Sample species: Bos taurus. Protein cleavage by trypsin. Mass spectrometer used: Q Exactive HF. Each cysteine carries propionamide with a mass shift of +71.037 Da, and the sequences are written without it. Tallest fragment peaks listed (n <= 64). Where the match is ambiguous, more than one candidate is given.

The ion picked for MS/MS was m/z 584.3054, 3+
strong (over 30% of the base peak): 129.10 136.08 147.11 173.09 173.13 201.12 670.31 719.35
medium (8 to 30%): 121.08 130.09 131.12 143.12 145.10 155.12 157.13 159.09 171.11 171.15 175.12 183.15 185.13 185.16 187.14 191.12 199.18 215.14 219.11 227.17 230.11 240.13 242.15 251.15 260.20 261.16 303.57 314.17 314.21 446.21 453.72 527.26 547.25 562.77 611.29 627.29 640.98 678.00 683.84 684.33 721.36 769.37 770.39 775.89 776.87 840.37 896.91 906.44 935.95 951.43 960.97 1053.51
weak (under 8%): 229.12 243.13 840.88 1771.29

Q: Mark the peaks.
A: 173.13 is a2+ | 201.12 is b2+ | 719.35 is y12++ | 670.31 is y5+ | 175.12 is y1+ | 769.37 is y6+ | 775.89 is y13++ | 906.44 is y7+ | 446.21 is y3+ | 627.29 is y10++ | 683.84 is y11++ | 314.21 is b3+ | 453.72 is y7++ | 562.77 is y9++ | 1053.51 is y8+ | 314.17 is int(ALE) | 527.26 is y8++

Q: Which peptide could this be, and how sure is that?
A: SLLALEAFHVSHPCR 99%

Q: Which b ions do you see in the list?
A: b2 and b3.